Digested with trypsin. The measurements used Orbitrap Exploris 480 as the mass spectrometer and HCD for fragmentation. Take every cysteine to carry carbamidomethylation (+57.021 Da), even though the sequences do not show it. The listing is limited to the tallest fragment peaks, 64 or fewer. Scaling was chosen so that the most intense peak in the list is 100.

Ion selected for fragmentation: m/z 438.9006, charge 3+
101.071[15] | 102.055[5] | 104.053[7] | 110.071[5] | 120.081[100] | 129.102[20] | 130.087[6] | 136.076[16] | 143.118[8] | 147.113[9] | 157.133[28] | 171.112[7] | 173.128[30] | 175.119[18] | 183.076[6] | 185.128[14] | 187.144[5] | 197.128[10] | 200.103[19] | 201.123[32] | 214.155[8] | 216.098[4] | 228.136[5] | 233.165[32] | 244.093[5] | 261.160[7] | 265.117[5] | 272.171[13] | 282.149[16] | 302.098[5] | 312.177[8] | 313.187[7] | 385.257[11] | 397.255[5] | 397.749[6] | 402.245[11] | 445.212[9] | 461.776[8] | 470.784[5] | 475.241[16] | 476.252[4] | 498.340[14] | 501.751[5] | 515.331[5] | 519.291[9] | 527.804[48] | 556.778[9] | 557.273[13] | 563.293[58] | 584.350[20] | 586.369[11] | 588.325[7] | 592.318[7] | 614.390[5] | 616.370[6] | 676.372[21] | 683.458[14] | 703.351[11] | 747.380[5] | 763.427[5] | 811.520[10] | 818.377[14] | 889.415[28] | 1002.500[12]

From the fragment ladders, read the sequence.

The precursor sits at m/z 438.9006 with charge 3+, so the neutral mass is 1313.680 Da.

The y ladder begins at 19.018 (water plus a proton) and is read from the C-terminus:
y1 175.119: +156.101 = R
y2 312.177: +137.058 = H
y3 475.241: +163.064 = Y
y4 588.325: +113.084 = L/I
y5 703.351: +115.026 = D
y6 818.377: +115.026 = D
y7 889.415: +71.038 = A
y8 1002.500: +113.085 = L/I
Step from the final y ion to the whole peptide (MH+): 312.19 = tentatively R + R

Starting from a proton (1.007), the b series reads from the N-terminus:
b2 185.128: +184.121 = tentatively A + L/I, order unknown
b3 313.187: +128.059 = Q

Reading, N- to C-terminus: [184.121 Da]QLADDLYHR (unresolved stretches are given as masses). L stands for leucine or isoleucine, which have the same mass.

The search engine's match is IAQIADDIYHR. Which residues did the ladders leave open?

- IA: calculated 184.121, observed 184.121
Peptide mass: 1313.673 Da (calculated).

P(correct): 0.90
What each peak is:
mz,ion
101.071,imm Q
110.071,imm H
136.076,imm Y
157.133,a2
175.119,y1
185.128,b2
302.098,internal ADD
312.177,y2
313.187,b3
445.212,y7(2+)
475.241,y3
501.751,y8(2+)
556.778,y9-H2O(2+)
557.273,y9-NH3(2+)
588.325,y4
703.351,y5
818.377,y6
889.415,y7
1002.500,y8